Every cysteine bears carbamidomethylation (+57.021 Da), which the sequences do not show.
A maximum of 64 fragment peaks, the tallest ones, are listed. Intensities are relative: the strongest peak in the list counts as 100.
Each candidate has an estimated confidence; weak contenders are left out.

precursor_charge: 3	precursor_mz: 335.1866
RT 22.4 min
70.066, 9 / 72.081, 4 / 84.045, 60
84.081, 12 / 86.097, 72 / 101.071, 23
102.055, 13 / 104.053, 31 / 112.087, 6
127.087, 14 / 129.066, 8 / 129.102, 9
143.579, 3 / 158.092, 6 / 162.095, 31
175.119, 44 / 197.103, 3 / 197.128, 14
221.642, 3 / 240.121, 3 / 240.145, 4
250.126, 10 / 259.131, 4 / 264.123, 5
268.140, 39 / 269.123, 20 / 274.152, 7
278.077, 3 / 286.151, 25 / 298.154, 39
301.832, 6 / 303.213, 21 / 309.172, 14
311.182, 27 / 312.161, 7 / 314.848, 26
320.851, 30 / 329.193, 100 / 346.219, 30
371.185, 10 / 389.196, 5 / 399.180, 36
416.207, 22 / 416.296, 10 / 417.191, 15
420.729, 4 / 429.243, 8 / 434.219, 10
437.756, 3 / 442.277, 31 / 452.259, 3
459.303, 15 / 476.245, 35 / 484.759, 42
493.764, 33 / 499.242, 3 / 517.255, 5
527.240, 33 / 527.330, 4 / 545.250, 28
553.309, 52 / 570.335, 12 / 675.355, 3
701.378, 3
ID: ERMQIK[Carbamyl]R (90%)
Modifications: carbamylation on K6
Molecular formula: C40H74N16O12S
Calculated mass: 1002.5393 Da
Explained intensity: 58%
Cleavages seen: 6 of 6
From protein: Double-stranded RNA-specific adenosine deaminase (ADAR, P55265)
Location: 361-367
Protein's organism: Homo sapiens
Measured neutral mass: 1002.538 Da
Residues the ladder does not order: none
Labelled peaks:
y1 175.119
y2 346.219
y3 459.303
y6++ 437.756
b2 286.151
b2++ 143.579
b3 417.191
b4 545.250
y1-NH3 158.092
y2-NH3 329.193
y3-NH3 442.277
y3-NH3++ 221.642
y4-NH3 570.335
y5-NH3 701.378
y6-NH3++ 429.243
b2-H2O 268.140
b2-NH3 269.123
b3-H2O 399.180
b4-H2O 527.240
b4-H2O++ 264.123
a1 102.055
a3 389.196
a4 517.255
int. RMQ 416.207
imm. E-H2O 84.045
imm. L/I 86.097
imm. Q 101.071
imm. M 104.053
imm. R-NH3 112.087

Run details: The sample comes from Homo sapiens. Sample details: strain: HEK-293T; material: cells. The proteins were cleaved with trypsin. The fragmentation method was HCD, and the measurements were made on Q Exactive.